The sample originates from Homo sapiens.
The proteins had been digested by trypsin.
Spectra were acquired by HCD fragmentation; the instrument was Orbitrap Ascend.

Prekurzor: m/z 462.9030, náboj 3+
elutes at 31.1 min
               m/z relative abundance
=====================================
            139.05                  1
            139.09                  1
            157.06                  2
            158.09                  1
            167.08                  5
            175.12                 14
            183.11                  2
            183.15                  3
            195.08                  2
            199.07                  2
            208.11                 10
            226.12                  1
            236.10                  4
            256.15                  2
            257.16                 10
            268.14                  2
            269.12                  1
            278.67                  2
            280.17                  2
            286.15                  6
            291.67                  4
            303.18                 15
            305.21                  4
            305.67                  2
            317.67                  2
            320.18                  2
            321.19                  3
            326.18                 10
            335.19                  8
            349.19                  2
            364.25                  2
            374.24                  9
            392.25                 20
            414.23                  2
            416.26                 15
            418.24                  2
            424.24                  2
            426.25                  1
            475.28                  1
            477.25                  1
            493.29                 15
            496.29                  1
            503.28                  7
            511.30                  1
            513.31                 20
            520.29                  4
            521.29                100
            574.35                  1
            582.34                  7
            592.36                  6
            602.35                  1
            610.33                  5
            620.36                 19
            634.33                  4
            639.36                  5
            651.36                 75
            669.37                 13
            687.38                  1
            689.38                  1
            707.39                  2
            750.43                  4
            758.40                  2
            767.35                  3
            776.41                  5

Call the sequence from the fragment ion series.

A neutral mass of 1385.687 Da follows from the precursor at m/z 462.9030 with charge 3+.

Beginning at water plus a proton (19.018), read the y ions from the C-terminus:
y1 175.12: +156.10 = R
y2 303.18: +128.06 = Q
y3 416.26: +113.08 = L/I
y4 513.31: +97.05 = P
y? 767.35: +254.04 = a stretch of undetermined residues
Gap from the last y ion to MH+: 619.34 = perhaps E + W, after taking off the terminal +304.21 (order unknown)

b ladder as read from the N-terminus, with a proton (1.007) as the base:
b1 392.25: +391.24 = S with the terminal +304.21
b2 521.29: +129.04 = E
b3 620.36: +99.07 = V
b4 707.39: +87.03 = S

Between the cleavages of b 707.39 and y 513.31, by the precursor mass: 167.00 = S(+79.97)

The peptide [TMTpro]-SEVSS[Phospho]PIQR is the match, with a theoretical mass of 1385.688 Da. These steps cannot tell L from I.

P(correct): 0.99
Ion assignments:
y1-NH3	158.09
y1	175.12
y4^2	257.16
y2-NH3	286.15
y5-H3PO4^2	291.67
y2	303.18
tag ion	305.21
y6-H3PO4^2	335.19
a1	364.25
b1	392.25
y3	416.26
a2	493.29
y4-NH3	496.29
b2-H2O	503.28
y4	513.31
b2	521.29
y5-H3PO4	582.34
a3	592.36
b3-H2O	602.35
b3	620.36
y6-H3PO4	669.37
b4-H2O	689.38
b4	707.39
y6	767.35
b5-H3PO4	776.41